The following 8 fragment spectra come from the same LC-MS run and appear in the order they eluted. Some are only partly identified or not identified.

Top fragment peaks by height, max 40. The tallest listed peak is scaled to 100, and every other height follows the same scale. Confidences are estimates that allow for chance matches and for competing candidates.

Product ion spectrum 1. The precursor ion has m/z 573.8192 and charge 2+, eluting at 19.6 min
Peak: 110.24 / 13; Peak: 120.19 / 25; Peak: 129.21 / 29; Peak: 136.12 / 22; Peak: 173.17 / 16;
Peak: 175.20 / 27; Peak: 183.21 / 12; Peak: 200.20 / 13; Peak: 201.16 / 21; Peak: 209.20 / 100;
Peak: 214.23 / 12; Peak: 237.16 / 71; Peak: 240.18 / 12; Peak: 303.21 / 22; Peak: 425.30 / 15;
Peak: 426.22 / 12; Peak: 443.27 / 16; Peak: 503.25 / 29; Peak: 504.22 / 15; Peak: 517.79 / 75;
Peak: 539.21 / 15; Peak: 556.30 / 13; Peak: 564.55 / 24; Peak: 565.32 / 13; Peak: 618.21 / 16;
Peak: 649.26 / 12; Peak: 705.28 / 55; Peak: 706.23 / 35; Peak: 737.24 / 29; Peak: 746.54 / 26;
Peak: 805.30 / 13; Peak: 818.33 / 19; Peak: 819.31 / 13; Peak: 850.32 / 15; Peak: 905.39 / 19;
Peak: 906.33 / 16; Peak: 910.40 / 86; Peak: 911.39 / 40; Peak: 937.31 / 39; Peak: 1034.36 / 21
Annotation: 910.40: y8 | 237.16: b2 | 129.21: y1-H2O | 649.26: b6-H2O | 209.20: a2 | 120.19: F immonium | 136.12: Y immonium | 911.39: y8 13C
Possible sequences:
  HVPYGLSFVK, possible
Neutral mass: 1145.624 Da

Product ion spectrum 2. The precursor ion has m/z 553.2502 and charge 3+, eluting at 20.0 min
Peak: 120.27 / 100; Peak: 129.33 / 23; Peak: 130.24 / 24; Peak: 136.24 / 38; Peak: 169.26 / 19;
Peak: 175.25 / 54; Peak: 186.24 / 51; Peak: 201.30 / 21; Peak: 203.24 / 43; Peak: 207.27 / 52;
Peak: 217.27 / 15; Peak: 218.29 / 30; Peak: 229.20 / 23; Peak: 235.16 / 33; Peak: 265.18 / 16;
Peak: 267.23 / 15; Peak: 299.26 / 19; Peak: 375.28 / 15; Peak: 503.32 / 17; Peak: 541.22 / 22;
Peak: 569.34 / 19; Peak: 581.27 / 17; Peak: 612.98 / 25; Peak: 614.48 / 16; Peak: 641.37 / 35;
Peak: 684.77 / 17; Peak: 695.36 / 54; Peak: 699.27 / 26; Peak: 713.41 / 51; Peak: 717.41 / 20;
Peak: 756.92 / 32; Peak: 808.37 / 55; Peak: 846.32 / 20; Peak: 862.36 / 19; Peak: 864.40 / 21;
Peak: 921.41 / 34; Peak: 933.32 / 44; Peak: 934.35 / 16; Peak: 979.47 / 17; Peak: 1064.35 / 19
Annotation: 218.29: y2 | 541.22: y5 | 699.27: y7 | 846.32: y8 | 933.32: y9 | 1064.35: y10 | 614.48: y11^2+ | 120.27: F immonium | 136.24: Y immonium | 934.35: y9 13C
Possible sequences:
  MAVEYMSFSAHADAK, confident
Theoretical neutral mass: 1656.7276 Da; Bonds covered: 7 of 14; Neutral mass: 1656.729 Da

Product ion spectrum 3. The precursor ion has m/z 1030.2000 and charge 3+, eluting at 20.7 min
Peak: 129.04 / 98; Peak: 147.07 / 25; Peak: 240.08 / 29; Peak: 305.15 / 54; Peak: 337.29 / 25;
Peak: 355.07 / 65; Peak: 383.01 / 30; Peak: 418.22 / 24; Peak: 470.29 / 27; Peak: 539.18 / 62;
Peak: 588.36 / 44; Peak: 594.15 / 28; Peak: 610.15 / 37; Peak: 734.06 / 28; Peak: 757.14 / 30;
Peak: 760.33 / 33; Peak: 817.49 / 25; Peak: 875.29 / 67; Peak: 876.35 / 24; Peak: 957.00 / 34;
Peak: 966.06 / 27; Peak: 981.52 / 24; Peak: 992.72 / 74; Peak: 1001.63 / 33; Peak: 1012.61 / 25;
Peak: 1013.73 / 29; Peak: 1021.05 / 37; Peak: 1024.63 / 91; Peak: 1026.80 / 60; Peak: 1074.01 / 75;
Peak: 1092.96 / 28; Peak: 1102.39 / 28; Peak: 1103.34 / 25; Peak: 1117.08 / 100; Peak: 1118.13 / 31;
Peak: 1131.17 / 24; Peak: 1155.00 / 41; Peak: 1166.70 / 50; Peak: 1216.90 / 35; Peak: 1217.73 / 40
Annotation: 966.06: y21^2+ | 1001.63: y22^2+ | 1074.01: y24^2+ | 1117.08: y25^2+ | 1166.70: y26^2+ | 1216.90: y27^2+ | 355.07: b3 | 470.29: b4 | 981.52: y9-NH3 | 337.29: b3-H2O | 1012.61: b10-H2O | 992.72: y32^3+ or y22-H2O^2+
Possible sequences:
  LKLDGETVSSGAGSSGGGVLSSSGSAPTTLRPR, probable
Theoretical neutral mass: 3087.5796 Da; Bonds covered: 8 of 32; Neutral mass: 3087.578 Da

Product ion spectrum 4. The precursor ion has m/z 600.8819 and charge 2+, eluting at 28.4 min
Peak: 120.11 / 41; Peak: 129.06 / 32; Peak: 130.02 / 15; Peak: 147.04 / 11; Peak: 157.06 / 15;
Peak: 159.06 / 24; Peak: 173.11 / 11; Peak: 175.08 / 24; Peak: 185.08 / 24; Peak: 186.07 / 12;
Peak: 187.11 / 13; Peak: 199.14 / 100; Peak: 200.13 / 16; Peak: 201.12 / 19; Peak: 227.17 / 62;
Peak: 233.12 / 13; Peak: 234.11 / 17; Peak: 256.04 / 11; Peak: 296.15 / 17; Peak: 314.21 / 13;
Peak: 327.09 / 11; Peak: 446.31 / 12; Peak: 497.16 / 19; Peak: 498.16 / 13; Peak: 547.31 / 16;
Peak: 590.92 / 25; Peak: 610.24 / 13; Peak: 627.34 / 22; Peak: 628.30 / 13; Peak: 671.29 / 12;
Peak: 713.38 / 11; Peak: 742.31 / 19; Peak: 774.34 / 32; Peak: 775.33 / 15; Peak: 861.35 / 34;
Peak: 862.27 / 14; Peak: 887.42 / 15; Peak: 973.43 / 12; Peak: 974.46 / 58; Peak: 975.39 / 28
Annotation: 147.04: y1 | 234.11: y2 | 446.31: y4 | 547.31: y5 | 774.34: y7 | 861.35: y8 | 974.46: y9 | 227.17: b2 | 129.06: y1-H2O | 199.14: a2 | 775.33: y7 13C | 862.27: y8 13C | 975.39: y9 13C
Possible sequences:
  LLLSNLTVLSK, confident
Theoretical neutral mass: 1199.7489 Da; Bonds covered: 7 of 10; Neutral mass: 1199.749 Da

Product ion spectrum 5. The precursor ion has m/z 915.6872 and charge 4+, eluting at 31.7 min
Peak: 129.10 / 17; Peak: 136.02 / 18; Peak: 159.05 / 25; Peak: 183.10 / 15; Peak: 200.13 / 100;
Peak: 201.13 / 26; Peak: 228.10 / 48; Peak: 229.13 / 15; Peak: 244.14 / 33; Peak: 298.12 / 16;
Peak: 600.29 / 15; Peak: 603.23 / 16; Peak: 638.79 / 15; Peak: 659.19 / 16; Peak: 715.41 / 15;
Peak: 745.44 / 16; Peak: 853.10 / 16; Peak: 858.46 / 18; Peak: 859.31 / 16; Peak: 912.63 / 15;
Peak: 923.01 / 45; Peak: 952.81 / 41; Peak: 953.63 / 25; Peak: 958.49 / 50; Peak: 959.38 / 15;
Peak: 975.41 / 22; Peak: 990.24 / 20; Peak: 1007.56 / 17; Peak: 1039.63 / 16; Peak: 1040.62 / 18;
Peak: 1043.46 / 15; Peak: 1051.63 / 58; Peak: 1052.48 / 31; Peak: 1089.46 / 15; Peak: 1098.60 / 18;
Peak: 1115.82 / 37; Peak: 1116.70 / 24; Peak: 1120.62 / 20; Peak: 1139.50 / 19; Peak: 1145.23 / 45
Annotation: 244.14: y2 | 923.01: y16^2+ | 958.49: y17^2+ | 1051.63: y18^2+ | 1115.82: y19^2+ | 1145.23: y30^3+ | 228.10: b2 | 659.19: b12^2+ | 715.41: b13^2+ | 129.10: y1-H2O | 200.13: a2 | 858.46: y15^2+ or y22^3+ | 159.05: W immonium
Possible sequences:
  NIADESKESIDNLEWAENLIAESEEQSNKEPK, probable
Theoretical neutral mass: 3658.7122 Da; Bonds covered: 7 of 31; Neutral mass: 3658.720 Da

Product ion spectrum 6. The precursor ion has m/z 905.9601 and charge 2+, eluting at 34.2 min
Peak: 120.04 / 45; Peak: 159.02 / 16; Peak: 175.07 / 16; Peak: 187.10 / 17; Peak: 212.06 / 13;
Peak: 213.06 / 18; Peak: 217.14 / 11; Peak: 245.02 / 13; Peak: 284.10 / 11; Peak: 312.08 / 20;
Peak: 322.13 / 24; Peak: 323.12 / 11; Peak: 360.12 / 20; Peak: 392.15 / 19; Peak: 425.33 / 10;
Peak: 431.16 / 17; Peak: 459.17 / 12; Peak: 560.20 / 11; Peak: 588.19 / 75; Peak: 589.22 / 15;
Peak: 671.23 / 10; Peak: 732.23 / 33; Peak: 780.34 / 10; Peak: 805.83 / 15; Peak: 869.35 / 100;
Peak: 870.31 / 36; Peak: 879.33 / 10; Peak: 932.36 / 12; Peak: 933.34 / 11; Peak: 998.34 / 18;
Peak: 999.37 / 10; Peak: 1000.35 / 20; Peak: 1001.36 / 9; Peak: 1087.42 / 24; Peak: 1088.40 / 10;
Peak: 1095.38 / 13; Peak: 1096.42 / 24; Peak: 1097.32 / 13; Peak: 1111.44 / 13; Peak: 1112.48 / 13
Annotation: 175.07: y1 | 322.13: y2 | 671.23: y5 | 998.34: y8 | 1111.44: y9 | 245.02: b2 | 360.12: b3 | 459.17: b4 | 217.14: a2 | 431.16: a4 | 999.37: y8 13C
Possible sequences:
  FPDVLQLNNVYADFR, confident
Theoretical neutral mass: 1809.9050 Da; Bonds covered: 8 of 14; Neutral mass: 1809.906 Da

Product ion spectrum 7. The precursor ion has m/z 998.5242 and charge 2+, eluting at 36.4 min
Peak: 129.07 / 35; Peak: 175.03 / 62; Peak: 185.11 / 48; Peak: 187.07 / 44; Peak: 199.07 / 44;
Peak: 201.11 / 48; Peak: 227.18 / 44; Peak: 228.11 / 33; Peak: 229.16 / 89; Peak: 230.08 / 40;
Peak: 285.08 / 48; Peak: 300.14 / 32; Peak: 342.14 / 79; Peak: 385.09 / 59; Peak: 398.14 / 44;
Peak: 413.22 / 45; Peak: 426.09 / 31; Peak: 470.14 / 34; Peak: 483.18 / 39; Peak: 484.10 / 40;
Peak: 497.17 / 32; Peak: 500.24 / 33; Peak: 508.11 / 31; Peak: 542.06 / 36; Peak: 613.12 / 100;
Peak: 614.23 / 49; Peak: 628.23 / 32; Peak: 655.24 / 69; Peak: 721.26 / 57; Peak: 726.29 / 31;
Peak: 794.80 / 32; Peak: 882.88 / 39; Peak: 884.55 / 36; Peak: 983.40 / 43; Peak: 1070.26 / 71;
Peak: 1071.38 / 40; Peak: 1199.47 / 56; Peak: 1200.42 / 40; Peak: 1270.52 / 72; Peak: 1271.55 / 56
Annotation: 175.03: y1 | 721.26: y6 | 983.40: y8 | 1070.26: y9 | 1199.47: y10 | 1270.52: y11 | 884.55: y16^2+ | 229.16: b2 | 342.14: b3 | 413.22: b4 | 542.06: b5 | 613.12: b6 | 726.29: b7 | 285.08: y2-H2O | 201.11: a2 | 614.23: b6 13C | 1071.38: y9 13C | 1200.42: y10 13C | 1271.55: y11 13C
Possible sequences:
  VELAEAIAESFDAFVTKR, confident
Theoretical neutral mass: 1995.0313 Da; Bonds covered: 11 of 17; Neutral mass: 1995.034 Da

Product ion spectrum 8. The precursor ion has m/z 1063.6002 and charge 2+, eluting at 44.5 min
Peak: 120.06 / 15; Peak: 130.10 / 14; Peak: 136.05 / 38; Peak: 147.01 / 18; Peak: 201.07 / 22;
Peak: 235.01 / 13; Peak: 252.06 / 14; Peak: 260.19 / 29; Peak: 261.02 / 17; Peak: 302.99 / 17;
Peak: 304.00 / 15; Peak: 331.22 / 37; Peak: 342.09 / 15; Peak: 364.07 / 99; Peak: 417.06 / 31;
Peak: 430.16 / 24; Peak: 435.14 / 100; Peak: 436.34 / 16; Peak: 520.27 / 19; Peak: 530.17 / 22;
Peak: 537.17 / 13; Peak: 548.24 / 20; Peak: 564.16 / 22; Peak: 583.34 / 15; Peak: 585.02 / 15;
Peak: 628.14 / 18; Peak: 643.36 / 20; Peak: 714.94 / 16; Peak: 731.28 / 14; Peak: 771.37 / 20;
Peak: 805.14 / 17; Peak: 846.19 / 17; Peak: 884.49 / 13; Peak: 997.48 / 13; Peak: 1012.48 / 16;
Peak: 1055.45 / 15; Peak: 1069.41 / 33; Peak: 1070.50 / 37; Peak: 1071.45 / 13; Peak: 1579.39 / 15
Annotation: 147.01: y1 | 260.19: y2 | 331.22: y3 | 430.16: y4 | 771.37: y7 | 884.49: y8 | 1012.48: y9 | 1069.41: y10 | 201.07: b2 | 364.07: b3 | 435.14: b4 | 548.24: b5 | 417.06: b4-H2O | 530.17: b5-H2O | 520.27: a5 | 1055.45: prec-NH3^2+ | 120.06: F immonium | 136.05: Y immonium | 436.34: b4 13C
Possible sequences:
  SLYAIFSQFGQILDIVALK, confident
Theoretical neutral mass: 2125.1823 Da; Bonds covered: 12 of 18; Neutral mass: 2125.186 Da

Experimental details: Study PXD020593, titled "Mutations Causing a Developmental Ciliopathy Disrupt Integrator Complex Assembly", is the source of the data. Organisms in this study: Drosophila melanogaster and Homo sapiens. Protein cleavage by trypsin. Analysis was carried out on Orbitrap Fusion. MS2 resolution: low (0.5 m/z tolerance).